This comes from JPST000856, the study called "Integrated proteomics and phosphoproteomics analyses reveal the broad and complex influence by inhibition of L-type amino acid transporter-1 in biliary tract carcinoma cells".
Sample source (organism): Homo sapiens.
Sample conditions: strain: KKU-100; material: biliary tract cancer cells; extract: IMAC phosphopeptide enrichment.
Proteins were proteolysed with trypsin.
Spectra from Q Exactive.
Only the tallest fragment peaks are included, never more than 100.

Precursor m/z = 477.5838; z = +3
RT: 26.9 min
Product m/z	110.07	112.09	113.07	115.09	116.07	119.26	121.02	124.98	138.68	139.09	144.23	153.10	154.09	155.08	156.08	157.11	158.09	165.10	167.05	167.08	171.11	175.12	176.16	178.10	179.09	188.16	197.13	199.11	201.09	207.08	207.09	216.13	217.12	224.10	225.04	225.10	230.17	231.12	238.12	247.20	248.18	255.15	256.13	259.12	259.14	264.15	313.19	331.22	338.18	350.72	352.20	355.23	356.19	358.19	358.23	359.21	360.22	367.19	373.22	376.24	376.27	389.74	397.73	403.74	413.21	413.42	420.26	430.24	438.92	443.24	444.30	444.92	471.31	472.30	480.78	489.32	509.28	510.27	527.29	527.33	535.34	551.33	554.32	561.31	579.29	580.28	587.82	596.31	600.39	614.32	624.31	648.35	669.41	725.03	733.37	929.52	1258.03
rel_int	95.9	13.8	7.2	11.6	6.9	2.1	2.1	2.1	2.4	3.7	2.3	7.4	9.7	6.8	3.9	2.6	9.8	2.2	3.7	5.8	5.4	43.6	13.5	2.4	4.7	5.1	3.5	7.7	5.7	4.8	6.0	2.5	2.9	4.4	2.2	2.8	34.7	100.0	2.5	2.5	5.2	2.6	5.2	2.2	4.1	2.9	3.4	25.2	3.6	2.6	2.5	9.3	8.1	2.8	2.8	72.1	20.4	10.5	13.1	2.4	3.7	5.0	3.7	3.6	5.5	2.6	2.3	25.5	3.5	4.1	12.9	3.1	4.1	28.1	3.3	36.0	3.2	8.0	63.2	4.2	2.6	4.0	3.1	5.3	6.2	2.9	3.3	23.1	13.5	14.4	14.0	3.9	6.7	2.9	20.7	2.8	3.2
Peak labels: 175.12 (y1+) | 373.22 (y3+) | 430.24 (y4+) | 527.29 (y5+) | 264.15 (y5++) | 614.32 (y6+) | 359.21 (b1+) | 157.11 (y1-H2O+) | 158.09 (y1-NH3+) | 255.15 (y2-NH3+) | 356.19 (y3-NH3+) | 413.21 (y4-NH3+) | 509.28 (y5-H2O+) | 510.27 (y5-NH3+) | 596.31 (y6-H2O+) | 331.22 (a1+) | 238.12 (int. PGT-H2O) | 256.13 (int. PGT) | 112.09 (imm. R-NH3) | 230.17 (intact tag)
Top hit: (tmt)-EEESISPGTPR (99%)
Modifications: a TMT 6/10/11-plex tag on the N-terminus
Theoretical neutral mass: 1429.7252 Da
Taxon: Homo sapiens
Observed mass: 1429.730 Da
Order not shown by the fragments: E2-I5, T9-P10